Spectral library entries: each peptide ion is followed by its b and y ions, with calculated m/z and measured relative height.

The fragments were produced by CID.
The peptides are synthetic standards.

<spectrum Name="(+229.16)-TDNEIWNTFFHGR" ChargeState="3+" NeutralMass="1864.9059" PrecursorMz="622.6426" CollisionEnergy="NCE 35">
<mz>232.140 258.638 331.218 332.172 369.199 382.696 439.717 446.245 516.268 532.757 560.288 589.299 653.820 663.336 689.330 710.841 764.384 768.355 802.414 817.894 846.404 878.427 988.494 1064.506 1102.537 1203.584 1350.653 1497.721</mz>
<ab>10 1 3 5 19 3 14 6 31 32 15 31 4 32 54 5 32 1 100 15 2 35 15 17 4 3 3 2</ab>
<assignment>"y2" "y4(2+)" "b1" "y5(2+)" "y3" "y6(2+)" "y7(2+)" "b2" "y4" "y8(2+)" "b3" "y9(2+)" "y10(2+)" "y5" "b4" "y11(2+)" "y6" "y12(2+)" "b5" "b11(2+)" "b12(2+)" "y7" "b6" "y8" "b7" "b8" "b9" "b10"</assignment>
</spectrum>

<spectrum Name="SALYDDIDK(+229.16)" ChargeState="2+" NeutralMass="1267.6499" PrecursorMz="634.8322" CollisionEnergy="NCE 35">
<mz>272.160 376.276 417.724 435.224 491.303 499.256 550.251 555.798 591.316 604.387 665.278 719.414 778.362 834.441 893.389 997.504 1110.588</mz>
<ab>14 40 2 11 100 18 18 51 8 30 14 27 39 52 14 25 2</ab>
<assignment>"b3" "y1" "y5(2+)" "b4" "y2" "y6(2+)" "b5" "y7(2+)" "y8(2+)" "y3" "b6" "y4" "b7" "y5" "b8" "y6" "y7"</assignment>
</spectrum>

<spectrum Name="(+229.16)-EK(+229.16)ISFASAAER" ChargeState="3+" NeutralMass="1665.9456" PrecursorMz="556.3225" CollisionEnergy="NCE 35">
<mz>175.119 188.103 304.162 359.213 375.199 376.190 415.281 446.236 458.797 476.248 532.331 533.268 567.850 604.305 611.366 646.884 654.877 682.403 716.471 746.924 751.373 829.555 838.405 916.587 951.489 1063.655 1134.692</mz>
<ab>20 1 1 42 3 4 24 5 35 1 33 18 27 15 58 54 34 100 1 95 15 2 26 2 7 1 3</ab>
<assignment>"y1" "y3(2+)" "y2" "b1" "y3" "y7(2+)" "b3(2+)" "y4" "b4(2+)" "y9(2+)" "b5(2+)" "y5" "b6(2+)" "y6" "b7(2+)" "b8(2+)" "y10(2+)" "b9(2+)" "b2" "b10(2+)" "y7" "b3" "y8" "b4" "y9" "b5" "b6"</assignment>
</spectrum>